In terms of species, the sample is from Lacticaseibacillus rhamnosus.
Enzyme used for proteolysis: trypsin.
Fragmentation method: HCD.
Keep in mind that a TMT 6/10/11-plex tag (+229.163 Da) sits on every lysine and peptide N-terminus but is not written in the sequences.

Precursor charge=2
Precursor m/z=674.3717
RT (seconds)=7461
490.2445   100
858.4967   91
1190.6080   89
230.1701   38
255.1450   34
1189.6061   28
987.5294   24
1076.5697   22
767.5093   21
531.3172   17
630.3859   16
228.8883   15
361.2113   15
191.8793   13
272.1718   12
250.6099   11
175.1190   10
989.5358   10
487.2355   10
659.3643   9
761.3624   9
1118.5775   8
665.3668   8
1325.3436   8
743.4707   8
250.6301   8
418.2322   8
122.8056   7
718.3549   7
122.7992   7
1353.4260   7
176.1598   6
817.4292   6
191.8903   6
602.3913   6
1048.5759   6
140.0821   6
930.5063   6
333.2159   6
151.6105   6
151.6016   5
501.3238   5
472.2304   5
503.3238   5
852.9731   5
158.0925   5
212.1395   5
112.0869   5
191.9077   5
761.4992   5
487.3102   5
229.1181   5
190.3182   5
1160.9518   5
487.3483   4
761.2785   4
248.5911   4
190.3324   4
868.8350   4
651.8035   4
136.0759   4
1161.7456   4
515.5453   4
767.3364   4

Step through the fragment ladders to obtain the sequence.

Precursor (2+) at m/z 674.3717: neutral mass 1346.729 Da.

We read the y series from the C-terminus, starting from water plus a proton (19.018):
y1 175.1190: +156.1012 = R
y2 272.1718: +97.0528 = P
y4 490.2445: +218.0727 = a gap consistent with A + M(+15.99), or M + S
y6 718.3549: +228.1104 = a gap consistent with D + L/I, or E + V, or M + P
y7 817.4292: +99.0743 = V
y8 930.5063: +113.0771 = L/I
y9 987.5294: +57.0231 = G
From: last y ion; to: whole peptide (MH+); difference: 360.21 = M with the terminal +229.16

b series, N-terminal end first, starting from the mass of a proton (1.007):
b1 361.2113: +360.2040 = M with the terminal +229.16
b2 418.2322: +57.0209 = G
b3 531.3172: +113.0850 = L/I
b4 630.3859: +99.0687 = V
b5 743.4707: +113.0848 = L/I
b6 858.4967: +115.0260 = D
b7 989.5358: +131.0391 = M
b8 1076.5697: +87.0339 = S
Gap from the last b ion to MH+ - H2O: 253.16 = a gap consistent with P + R

Matched peptide: MGLVLDMSPR. Calculated mass: 1346.725 Da. The steps do not tell L from I, so the letters chosen there are not shown by the ladders.

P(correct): 99%
Interpreted peaks: 112.0869 immonium R-17; 158.0925 y1-17; 175.1190 y1; 229.1181 int LD; 230.1701 whole tag; 255.1450 y2-17; 272.1718 y2; 333.2159 a1; 361.2113 b1; 418.2322 b2; 472.2304 y4-18; 490.2445 y4; 503.3238 a3; 531.3172 b3; 602.3913 a4; 630.3859 b4; 665.3668 precursor-18(2+); 718.3549 y6; 743.4707 b5; 817.4292 y7; 858.4967 b6; 930.5063 y8; 987.5294 y9; 989.5358 b7; 1048.5759 a8; 1076.5697 b8